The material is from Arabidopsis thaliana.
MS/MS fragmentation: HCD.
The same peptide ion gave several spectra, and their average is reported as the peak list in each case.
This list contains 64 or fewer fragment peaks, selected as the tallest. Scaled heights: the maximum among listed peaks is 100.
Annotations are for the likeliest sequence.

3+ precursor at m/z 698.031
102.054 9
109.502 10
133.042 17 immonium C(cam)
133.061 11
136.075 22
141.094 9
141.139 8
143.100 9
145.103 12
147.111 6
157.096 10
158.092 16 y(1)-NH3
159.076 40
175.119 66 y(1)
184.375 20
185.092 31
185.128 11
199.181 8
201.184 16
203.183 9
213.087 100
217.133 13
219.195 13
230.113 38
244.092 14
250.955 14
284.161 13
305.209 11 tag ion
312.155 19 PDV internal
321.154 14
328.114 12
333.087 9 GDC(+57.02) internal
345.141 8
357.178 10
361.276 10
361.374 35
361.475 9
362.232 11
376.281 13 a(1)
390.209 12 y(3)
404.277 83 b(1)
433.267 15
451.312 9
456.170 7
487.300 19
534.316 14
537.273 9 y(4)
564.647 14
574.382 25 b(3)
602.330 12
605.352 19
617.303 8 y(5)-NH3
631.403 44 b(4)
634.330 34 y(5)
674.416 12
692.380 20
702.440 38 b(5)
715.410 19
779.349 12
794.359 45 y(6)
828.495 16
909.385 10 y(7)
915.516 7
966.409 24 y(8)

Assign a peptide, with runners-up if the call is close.
* (+304.21)-VAVGAPDVLGDC(+57.02)PFSQR (99%)

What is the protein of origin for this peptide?
Glutathione S-transferase DHAR2 (DHAR2, Q9FRL8), residues 9 to 25.

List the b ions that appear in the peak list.
b1, b3, b4 and b5.

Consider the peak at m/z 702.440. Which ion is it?
Identity of m/z 702.440: b(5) - the first 5 residues (VAVGA), charge 1+.